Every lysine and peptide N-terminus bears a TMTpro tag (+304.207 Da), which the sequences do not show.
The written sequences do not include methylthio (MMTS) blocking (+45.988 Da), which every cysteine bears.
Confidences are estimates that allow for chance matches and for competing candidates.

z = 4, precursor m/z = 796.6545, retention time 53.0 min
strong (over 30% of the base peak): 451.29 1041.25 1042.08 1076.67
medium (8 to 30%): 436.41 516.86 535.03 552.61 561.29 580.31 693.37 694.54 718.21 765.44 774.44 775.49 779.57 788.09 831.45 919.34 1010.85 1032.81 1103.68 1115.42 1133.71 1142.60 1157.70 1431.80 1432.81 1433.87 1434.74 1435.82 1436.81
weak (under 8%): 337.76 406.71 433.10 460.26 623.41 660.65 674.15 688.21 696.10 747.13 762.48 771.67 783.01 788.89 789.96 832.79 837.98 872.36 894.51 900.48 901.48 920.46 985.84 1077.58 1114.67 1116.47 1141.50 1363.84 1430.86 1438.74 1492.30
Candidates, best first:
- QAGLSSAIAPFSSDSPRPTHPSPQSSNR - 0.99
Calculated monoisotopic mass: 3182.6029 Da | Cleavages seen: 9 of 27 | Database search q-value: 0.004 | Species: Homo sapiens | Measured neutral mass: 3182.589 Da
Fragment annotation:
ion	m/z
b1	433.10
y14^3+ or b8^2+	516.86
b9^2+	552.61
b3	561.29
y6	688.21
y19^3+	694.54
y20^3+ or b12^2+	718.21
y14-18^2+ or b20-18^3+	765.44
y14^2+	774.44
y22^3+	779.57
y8	872.36
b7 or y17^2+	919.34
b8 or y19-17^2+	1032.81
y19^2+	1041.25
y20^2+	1076.67
b9	1103.68
y12	1363.84

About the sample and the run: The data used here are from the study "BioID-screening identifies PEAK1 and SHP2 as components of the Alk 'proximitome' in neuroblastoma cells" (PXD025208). Sample from Homo sapiens. Recorded for this sample: strain: neuroblastoma cell line expressing inducible ALK-BirA*; material: cells; extract: streptavidin pull-down of biotinylated proteins. Proteolysis was carried out with trypsin. Recorded with CID fragmentation (instrument: Orbitrap Fusion Lumos). The fragment scans are low resolution (about ±0.5 m/z).